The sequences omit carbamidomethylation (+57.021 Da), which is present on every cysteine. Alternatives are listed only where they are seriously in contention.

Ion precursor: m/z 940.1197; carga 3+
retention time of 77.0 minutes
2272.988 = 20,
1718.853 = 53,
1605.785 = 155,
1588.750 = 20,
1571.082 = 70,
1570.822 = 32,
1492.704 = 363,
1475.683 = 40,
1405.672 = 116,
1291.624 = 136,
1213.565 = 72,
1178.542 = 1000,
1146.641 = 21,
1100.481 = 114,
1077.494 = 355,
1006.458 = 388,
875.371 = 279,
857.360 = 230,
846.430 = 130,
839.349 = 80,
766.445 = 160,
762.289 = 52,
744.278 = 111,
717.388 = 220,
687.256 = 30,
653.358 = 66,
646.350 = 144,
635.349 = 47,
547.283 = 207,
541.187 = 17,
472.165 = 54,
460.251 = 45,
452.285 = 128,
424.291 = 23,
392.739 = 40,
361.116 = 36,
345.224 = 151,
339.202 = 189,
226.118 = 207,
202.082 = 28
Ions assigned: y3 = 345.224 | y4 = 460.251 | y5 = 547.283 | y6 = 646.350 | y7 = 717.388 | y8 = 846.430 | y9 = 1006.458 | y10 = 1077.494 | y11 = 1178.542 | y12 = 1291.624 | y13 = 1405.672 | y14 = 1492.704 | y15 = 1605.785 | b8 = 762.289 | b9 = 875.371 | b11 = 1100.481 | b12 = 1213.565 | y14-NH3 = 1475.683 | y15-NH3 = 1588.750 | b5-H2O = 472.165 | b7-H2O = 687.256 | b8-H2O = 744.278 | b9-H2O = 857.360 | internal SN = 202.082 | internal PQ = 226.118 | internal IPQ = 339.202 | internal ACE = 361.116 | internal IPQI = 452.285 | internal PQIISN = 653.358
ID: EGTDSSQGIPQIISNITACEAVSDAVR (99%)
Modifications: only the fixed ones | Elemental formula: C115H192N34O46S | Calculated monoisotopic mass: 2817.3451 Da | Matched intensity: 90% | Cleavages seen: 16 of 26 | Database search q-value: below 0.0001 | Protein match: T-complex protein 1 subunit eta (A0A3Q0KPW4) | Residues: 12-38 | Species: Schistosoma mansoni | Order not fixed by the main ion series: E1-G8, P10-Q11, A25-R27

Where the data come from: Sampled organism(s): Schistosoma mansoni. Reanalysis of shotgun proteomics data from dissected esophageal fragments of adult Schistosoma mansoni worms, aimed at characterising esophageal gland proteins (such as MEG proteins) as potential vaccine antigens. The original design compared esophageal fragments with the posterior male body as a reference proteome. Recorded for this sample: material: esophageal fragment of adult worm; time: adult, 45 days after mouse infection. The protein sample was treated with trypsin for digestion. Instrument for these spectra: Q Exactive HF.